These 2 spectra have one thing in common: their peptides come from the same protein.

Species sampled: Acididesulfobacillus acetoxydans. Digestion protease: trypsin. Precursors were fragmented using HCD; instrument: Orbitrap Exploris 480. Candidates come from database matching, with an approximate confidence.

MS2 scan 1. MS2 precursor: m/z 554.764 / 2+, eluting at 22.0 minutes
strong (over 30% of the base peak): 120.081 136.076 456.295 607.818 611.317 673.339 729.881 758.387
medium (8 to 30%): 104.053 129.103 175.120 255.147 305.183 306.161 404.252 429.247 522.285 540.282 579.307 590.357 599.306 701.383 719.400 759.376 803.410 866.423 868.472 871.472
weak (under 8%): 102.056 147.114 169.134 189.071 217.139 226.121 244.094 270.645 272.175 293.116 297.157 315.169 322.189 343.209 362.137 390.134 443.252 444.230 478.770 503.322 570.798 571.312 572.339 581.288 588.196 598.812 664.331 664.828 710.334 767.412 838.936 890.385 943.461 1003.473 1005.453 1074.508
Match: [Gln->pyro-Glu]-QDYESVVGTK (0.99)
Peak assignments:
- y1, 147.114
- y3, 305.183
- y4, 404.252
- y5, 503.322
- y6, 590.357
- y7, 719.400
- b3, 390.134
- y1-H2O, 129.103
- y6-H2O, 572.339
- y7-H2O, 701.383
- b5-H2O, 588.196
- a3, 362.137
- Imm-E, 102.056
- Imm-Y, 136.076
Likely also present: KGEPQAFLMGNSATGRDLAPR, 4+, precursor 554.79. Ions: y1 175.120, y2 272.175, b3 315.169, y3 343.209, y4 456.295, b5 540.282, b6 611.317, b7 758.387, b8 871.472

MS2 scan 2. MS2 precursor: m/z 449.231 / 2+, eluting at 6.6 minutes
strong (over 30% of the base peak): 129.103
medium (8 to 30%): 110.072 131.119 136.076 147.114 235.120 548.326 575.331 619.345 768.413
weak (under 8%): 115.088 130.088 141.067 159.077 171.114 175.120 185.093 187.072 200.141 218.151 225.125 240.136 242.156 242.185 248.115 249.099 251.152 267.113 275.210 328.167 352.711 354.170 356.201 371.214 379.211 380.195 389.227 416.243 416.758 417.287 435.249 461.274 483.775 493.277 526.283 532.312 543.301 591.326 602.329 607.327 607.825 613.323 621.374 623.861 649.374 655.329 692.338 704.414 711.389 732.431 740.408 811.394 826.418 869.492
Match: ADYMAKAK (0.99)
Peak assignments:
- y1, 147.114
- y2, 218.151
- y4, 417.287
- y5, 548.326
- y6, 711.389
- y6^2, 356.201
- y7, 826.418
- b2, 187.072
- y1-H2O, 129.103
- y1-NH3, 130.088
- y2-H2O, 200.141
- a2, 159.077
- Imm-Y, 136.076

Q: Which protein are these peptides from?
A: Sulfate adenylyltransferase (sat, A0A8S0WL52).

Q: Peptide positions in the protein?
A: ADYMAKAK (24-31), QDYESVVGTK (64-73).

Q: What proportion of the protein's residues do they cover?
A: Sequence coverage is 5% (18 of 390 residues).